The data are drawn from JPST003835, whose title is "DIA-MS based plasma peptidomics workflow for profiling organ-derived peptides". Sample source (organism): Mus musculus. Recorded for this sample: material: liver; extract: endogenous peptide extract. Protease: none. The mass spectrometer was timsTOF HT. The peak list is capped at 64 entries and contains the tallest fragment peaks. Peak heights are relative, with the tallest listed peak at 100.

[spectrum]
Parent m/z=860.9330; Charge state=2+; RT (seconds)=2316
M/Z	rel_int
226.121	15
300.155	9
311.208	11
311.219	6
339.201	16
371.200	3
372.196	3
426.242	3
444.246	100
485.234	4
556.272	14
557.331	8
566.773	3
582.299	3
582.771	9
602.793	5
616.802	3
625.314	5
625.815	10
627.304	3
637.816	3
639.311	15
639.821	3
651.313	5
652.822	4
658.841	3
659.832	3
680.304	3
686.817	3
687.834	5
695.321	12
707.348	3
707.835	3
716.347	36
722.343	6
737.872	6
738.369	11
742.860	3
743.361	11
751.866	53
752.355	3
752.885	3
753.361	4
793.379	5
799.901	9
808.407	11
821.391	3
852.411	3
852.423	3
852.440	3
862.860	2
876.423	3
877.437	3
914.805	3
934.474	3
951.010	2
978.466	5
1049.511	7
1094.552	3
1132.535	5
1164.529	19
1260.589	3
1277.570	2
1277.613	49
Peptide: DALANAAGHLDDLPGALS 0.99
Modifications: none | Calculated monoisotopic mass: 1719.8428 Da | Matched intensity: 72% | Stretches of unproven order: D1-L3, A4-N5, G8-H9
Peak identities: 444.246 [y5], 557.331 [y6], 1094.552 [y11], 300.155 [b3], 485.234 [b5], 556.272 [b6], 627.304 [b7], 821.391 [b9], 934.474 [b10], 1049.511 [b11], 1164.529 [b12], 582.771 [b12 2+], 1277.613 [b13], 639.311 [b13 2+], 687.834 [b14 2+], 716.347 [b15 2+], 751.866 [b16 2+], 808.407 [b17 2+], 426.242 [y5-H2O], 1260.589 [b13-NH3], 707.348 [b15-H2O 2+], 707.835 [b15-NH3 2+], 742.860 [b16-H2O 2+], 743.361 [b16-NH3 2+], 799.901 [b17-NH3 2+], 852.411 [precursor-NH3 2+], 226.121 [internal PGA], 339.201 [internal LPGA]